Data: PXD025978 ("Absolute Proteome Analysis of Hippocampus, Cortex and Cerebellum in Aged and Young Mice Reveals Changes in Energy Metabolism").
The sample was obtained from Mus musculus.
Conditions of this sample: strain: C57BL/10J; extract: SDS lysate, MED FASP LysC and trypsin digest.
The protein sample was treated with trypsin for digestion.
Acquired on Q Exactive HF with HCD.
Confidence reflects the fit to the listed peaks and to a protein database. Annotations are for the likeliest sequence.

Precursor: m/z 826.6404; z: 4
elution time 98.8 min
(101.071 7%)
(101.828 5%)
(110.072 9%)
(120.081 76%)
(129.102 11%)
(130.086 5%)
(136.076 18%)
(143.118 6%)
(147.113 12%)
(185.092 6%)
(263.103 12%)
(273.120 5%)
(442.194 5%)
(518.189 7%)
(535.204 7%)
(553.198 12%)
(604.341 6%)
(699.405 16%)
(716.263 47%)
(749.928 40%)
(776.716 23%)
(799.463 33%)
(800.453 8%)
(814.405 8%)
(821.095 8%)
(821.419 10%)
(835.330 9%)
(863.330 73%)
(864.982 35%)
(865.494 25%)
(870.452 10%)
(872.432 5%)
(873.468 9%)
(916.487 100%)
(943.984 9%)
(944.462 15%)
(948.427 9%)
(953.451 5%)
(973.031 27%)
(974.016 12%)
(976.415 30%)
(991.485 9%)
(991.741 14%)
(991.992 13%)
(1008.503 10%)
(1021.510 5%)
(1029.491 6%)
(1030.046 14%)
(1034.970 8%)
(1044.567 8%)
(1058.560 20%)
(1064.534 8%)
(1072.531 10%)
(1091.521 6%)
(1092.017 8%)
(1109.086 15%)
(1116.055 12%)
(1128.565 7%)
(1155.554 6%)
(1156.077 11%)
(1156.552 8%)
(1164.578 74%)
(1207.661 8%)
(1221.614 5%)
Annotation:
ion	m/z
y1 +K	147.113
y7	873.468
y14(2+)	870.452
y15(2+) +F	943.984
y16(2+) +E	1008.503
y17(2+) +Q	1072.531
y18(2+) +S	1116.055
y19(2+) +P	1164.578
y19(3+)	776.716
y20(3+) +I	814.405
b6	553.198
b7 +Y	716.263
b8 +F	863.330
b9 +I	976.415
y1-H2O	129.102
y1-NH3	130.086
y19-H2O(2+)	1155.554
y19-NH3(2+)	1156.077
a9	948.427
int PS	185.092
int PSQE	442.194
immonium Q	101.071
immonium H	110.072
immonium F	120.081
immonium Y	136.076
Putative peptide: HGAGDDYFIPSQEFLEAERMHSLSYYLK
Chance of being right: 90%
Molecular formula: C150H215N37O46S
Calculated mass: 3302.5343 Da
Intensity explained: 47%
Bonds covered: 11 of 27
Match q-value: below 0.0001
Precursor neutral mass: 3302.532 Da